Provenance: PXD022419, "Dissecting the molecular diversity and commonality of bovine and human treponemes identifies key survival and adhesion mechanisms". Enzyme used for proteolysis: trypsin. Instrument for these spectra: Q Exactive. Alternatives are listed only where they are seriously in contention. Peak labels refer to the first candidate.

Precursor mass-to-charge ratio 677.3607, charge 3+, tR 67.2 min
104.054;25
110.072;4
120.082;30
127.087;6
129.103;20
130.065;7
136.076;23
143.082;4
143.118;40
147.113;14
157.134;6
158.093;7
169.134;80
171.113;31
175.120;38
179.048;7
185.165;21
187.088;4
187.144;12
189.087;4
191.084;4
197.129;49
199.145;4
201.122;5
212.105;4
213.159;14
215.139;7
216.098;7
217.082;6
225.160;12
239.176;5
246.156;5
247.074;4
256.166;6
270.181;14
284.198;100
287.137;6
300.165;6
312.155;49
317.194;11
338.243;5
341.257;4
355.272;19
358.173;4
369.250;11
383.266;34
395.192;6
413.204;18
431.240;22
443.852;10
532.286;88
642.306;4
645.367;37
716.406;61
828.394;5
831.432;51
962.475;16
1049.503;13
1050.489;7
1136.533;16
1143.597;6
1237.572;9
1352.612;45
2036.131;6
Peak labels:
mz,ion
104.054,imm(M)
143.082,int AA
143.118,a2
158.093,y1-NH3
169.134,int VP-CO
171.113,b2
175.120,y1
185.165,int IV-CO
187.144,int IT-CO
189.087,int TS
197.129,int VP
199.145,int VV
213.159,int IV
215.139,int IT
216.098,int TN
217.082,int DT
246.156,y2
247.074,int MD
284.198,b3
287.137,int TNA
300.165,y3-NH3
312.155,int PVD
317.194,y3
355.272,a4
358.173,int TNAA
383.266,b4
413.204,int PVDT
431.240,y4
532.286,y5
645.367,y6
716.406,y7
831.432,y8
962.475,y9
1049.503,y10
1136.533,y11
1237.572,y12
1352.612,y13
Best hit: GLIVVPVDTSSMDAITNAAR
Assignment confidence: 0.99
Other candidates: none
Molecular formula: C86H148N24O30S | Monoisotopic mass: 2029.0514 Da | Backbone bonds with an ion: 16 of 19 | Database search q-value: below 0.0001 | Precursor neutral mass: 2029.060 Da